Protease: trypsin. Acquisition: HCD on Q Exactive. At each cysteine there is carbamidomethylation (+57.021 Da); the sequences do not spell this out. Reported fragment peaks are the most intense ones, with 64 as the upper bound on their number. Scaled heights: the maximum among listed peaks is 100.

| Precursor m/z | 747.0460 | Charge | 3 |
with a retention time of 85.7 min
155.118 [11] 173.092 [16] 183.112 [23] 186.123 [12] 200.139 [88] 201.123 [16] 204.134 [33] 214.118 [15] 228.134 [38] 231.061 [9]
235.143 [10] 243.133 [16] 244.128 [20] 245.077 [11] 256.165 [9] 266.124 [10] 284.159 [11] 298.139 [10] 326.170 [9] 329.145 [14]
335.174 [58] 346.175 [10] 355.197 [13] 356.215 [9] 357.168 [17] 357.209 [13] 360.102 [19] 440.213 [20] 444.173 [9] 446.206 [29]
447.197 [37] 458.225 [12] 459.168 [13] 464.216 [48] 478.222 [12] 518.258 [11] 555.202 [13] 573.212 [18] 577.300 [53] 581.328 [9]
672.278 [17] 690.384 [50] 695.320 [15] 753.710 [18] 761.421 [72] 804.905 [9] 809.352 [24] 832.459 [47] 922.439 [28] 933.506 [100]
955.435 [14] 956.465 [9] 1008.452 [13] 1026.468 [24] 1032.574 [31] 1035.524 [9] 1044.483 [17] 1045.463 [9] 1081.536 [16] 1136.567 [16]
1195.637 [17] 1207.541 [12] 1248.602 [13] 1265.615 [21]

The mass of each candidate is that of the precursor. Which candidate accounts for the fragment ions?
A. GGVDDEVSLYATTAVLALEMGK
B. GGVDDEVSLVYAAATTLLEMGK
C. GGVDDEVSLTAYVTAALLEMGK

Option C: GGVDDEVSLTAYVTAALLEMGK.

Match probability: 0.99
Peak labels:
173.092 → int. TA
183.112 → int. SL-H2O
186.123 → a3
201.123 → int. SL
204.134 → y2
214.118 → b3
231.061 → int. DD
243.133 → int. LE
244.128 → int. TAA
245.077 → int. DE
256.165 → int. AAL
329.145 → b4
335.174 → y3
356.215 → int. LLE
360.102 → int. DDE
444.173 → b5
446.206 → y4-H2O
459.168 → int. VDDE
464.216 → y4
555.202 → b6-H2O
573.212 → b6
577.300 → y5
672.278 → b7
690.384 → y6
761.421 → y7
832.459 → y8
933.506 → y9
955.435 → b10-H2O
1026.468 → b11-H2O
1032.574 → y10
1044.483 → b11
1195.637 → y11
1207.541 → b12